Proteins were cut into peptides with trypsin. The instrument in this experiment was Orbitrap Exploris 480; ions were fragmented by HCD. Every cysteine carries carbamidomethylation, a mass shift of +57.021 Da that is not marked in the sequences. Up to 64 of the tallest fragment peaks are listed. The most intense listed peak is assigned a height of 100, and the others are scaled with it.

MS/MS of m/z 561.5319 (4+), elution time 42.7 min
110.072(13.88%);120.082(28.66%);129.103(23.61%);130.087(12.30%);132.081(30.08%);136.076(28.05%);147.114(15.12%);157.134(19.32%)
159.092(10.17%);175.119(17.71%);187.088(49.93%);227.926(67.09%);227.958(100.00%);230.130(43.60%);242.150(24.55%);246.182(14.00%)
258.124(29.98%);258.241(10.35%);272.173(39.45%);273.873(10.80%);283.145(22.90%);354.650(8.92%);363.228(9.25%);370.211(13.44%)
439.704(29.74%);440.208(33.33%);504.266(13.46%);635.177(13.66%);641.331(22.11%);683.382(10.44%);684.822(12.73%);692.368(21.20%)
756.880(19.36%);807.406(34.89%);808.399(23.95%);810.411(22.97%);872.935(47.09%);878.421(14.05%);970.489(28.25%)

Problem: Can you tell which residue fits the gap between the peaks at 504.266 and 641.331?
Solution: The separation is 137.065, consistent with histidine (H) at residue mass 137.059.

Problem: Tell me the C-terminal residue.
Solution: Lysine [K].

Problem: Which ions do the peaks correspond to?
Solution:
147.114 y1
246.182 y2
504.266 y4
641.331 y5
970.489 y8
692.368 y12 2+
756.880 y13 2+
807.406 y14 2+
872.935 y15 2+
258.124 b2
129.103 y1-H2O
130.087 y1-NH3
230.130 a2
242.150 internal-GAI
110.072 imm(H)
159.092 imm(W)

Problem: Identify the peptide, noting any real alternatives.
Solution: AWGAIMTEADKVSELHQ(deam)EVK
Reliability: probable
Runners-up: none